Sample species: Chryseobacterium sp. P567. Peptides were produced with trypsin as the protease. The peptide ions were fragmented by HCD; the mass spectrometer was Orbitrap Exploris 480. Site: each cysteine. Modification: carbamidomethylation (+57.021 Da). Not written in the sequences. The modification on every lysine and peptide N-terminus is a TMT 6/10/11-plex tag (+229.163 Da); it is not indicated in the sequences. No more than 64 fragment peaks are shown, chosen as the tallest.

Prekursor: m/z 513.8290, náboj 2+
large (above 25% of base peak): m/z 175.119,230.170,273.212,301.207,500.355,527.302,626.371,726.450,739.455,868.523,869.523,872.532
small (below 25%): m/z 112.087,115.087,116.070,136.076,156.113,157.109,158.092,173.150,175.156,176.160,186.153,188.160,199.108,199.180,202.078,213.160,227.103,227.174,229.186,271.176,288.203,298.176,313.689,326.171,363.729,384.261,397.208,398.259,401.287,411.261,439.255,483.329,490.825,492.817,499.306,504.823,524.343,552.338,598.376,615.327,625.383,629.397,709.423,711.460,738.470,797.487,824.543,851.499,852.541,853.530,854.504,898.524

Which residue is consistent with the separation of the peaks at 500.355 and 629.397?
Subtraction gives 129.042, which matches the residue mass of glutamate (E) (129.043).

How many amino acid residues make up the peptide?
7 residues in total.

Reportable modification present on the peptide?
Negative.

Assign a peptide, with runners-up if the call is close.
APEVILR
Confidence: 99%

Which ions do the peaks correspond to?
112.087 (Imm-R-NH3) | 157.109 (y1-H2O) | 158.092 (y1-NH3) | 175.119 (y1) | 199.108 (int(PE-CO)) | 199.180 (int(IL-CO)) | 213.160 (int(VI)) | 227.103 (int(PE)) | 227.174 (int(IL)) | 230.170 (tag ion) | 271.176 (y2-NH3) | 273.212 (a1) | 288.203 (y2) | 301.207 (b1) | 326.171 (int(PEV)) | 363.729 (y6++) | 384.261 (y3-NH3) | 398.259 (b2) | 401.287 (y3) | 439.255 (int(PEVI)) | 483.329 (y4-NH3) | 499.306 (a3) | 500.355 (y4) | 504.823 (precursor-H2O++) | 527.302 (b3) | 552.338 (int(PEVIL)) | 598.376 (a4) | 626.371 (b4) | 629.397 (y5) | 709.423 (y6-NH3) | 711.460 (a5) | 726.450 (y6) | 739.455 (b5) | 824.543 (a6) | 852.541 (b6)

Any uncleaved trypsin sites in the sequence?
None were missed.

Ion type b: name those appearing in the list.
b1, b2, b3, b4, b5 and b6.

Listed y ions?
y1, y2, y3, y4, y5 and y6.

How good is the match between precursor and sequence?
Error in ppm: -0.2 (calculated m/z 513.8291).